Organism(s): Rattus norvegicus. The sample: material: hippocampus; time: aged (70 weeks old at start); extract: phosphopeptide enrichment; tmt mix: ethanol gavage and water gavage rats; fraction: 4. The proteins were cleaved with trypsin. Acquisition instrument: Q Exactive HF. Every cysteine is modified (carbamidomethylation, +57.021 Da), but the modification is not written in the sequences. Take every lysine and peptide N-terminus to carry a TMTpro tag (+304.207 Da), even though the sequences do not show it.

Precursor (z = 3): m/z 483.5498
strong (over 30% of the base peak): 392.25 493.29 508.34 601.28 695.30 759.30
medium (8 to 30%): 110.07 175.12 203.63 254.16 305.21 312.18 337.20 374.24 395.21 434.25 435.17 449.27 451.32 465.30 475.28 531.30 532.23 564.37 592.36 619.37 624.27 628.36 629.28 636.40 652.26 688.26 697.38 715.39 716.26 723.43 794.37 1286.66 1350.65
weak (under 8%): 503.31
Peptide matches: {"STVAS[Phospho]CM[Oxidation]HR": 0.99}
Modifications: phosphorylation on S5 and oxidation on M7
Calculated mass: 1447.6274 Da
Error: +0.1 ppm
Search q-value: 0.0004
Protein: Calcium/calmodulin-dependent protein kinase type II subunit alpha (Camk2a, P11275)
Residues: 275-283
Species: Rattus norvegicus
Annotated peaks: 493.29 -> b2 | 759.30 -> y6-98 | 392.25 -> b1 | 475.28 -> b2-18 | 592.36 -> b3 | 175.12 -> y1 | 688.26 -> y5-98 | 465.30 -> a2 | 305.21 -> cleaved tag | 564.37 -> a3 | 110.07 -> imm(H) | 312.18 -> y2 | 395.21 -> y3-64